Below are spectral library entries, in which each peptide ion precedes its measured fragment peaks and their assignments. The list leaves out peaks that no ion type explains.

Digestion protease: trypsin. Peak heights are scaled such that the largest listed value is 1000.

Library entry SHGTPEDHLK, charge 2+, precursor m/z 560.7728
84.081 : 57 (immonium K-NH3) / 86.097 : 81 (immonium L/I) / 110.072 : 151 (immonium H) / 129.102 : 150 (y(1)-H2O) / 130.086 : 44 (y(1)-NH3) / 147.113 : 140 (y(1)) / 167.093 : 40 (int(HG-CO)) / 195.087 : 81 (int(HG)) /
197.103 : 183 (a(2)) / 207.086 : 21 (b(2)-H2O) / 225.098 : 1000 (b(2)) / 251.150 : 62 (int(HL)) / 260.196 : 95 (y(2)) / 264.109 : 38 (b(3)-H2O) / 282.119 : 147 (b(3)) / 365.155 : 35 (b(4)-H2O) /
383.167 : 174 (b(4)) / 397.255 : 137 (y(3)) / 431.178 : 147 (b(8)++) / 508.248 : 47 (y(9)-H2O++) / 512.280 : 60 (y(4)) / 517.258 : 150 (y(9)++) / 551.761 : 93 (p-H2O++) / 592.269 : 48 (int(PEDHL)) /
724.287 : 95 (b(7)) / 738.378 : 266 (y(6)) / 839.420 : 55 (y(7)) / 861.345 : 38 (b(8)) / 878.436 : 125 (y(8)-H2O) / 896.447 : 450 (y(8))
How sure: confident, 99%